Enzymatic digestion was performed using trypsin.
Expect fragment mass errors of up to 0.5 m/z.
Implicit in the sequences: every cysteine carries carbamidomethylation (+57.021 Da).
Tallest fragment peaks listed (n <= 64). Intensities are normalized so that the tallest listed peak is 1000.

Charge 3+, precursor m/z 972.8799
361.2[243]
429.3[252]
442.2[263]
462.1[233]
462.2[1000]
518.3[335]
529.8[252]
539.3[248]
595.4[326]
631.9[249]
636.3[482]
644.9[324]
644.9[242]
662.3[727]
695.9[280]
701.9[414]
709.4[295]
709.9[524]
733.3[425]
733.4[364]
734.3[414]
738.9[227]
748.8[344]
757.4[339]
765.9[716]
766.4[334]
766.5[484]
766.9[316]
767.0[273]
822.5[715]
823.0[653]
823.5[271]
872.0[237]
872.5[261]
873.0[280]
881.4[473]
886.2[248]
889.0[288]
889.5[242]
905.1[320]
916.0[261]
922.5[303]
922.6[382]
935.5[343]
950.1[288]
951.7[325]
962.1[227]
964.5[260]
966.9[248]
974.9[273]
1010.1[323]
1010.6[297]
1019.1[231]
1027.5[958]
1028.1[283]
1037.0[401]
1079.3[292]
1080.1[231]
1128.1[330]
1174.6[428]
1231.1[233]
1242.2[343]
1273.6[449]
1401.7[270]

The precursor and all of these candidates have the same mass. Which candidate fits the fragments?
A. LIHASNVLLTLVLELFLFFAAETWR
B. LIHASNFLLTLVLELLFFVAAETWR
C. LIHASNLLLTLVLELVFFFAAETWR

C fits best. Totals of matched b and y ions: 10 for A, 8 for B and 20 for C.

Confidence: 99%
Ions assigned: 361.2 = y2 +WR, 462.2 = y3 +T, 662.3 = y5 +AE, 733.3 = y6 +A, 1027.5 = y8 +FF, 1174.6 = y9 +F, 1273.6 = y10 +V, 1028.1 = y17 2+, 1242.2 = y21 2+, 935.5 = y24 3+ +IHA, 636.3 = b6, 539.3 = b10 2+, 595.4 = b11 2+ +L, 644.9 = b12 2+ +V, 701.9 = b13 2+ +L, 765.9 = b14 2+ +E, 822.5 = b15 2+ +L, 872.5 = b16 2+ +V, 1128.1 = b20 2+, 1019.1 = b18 2+ or y17-H2O 2+, 966.9 = precursor-H2O 3+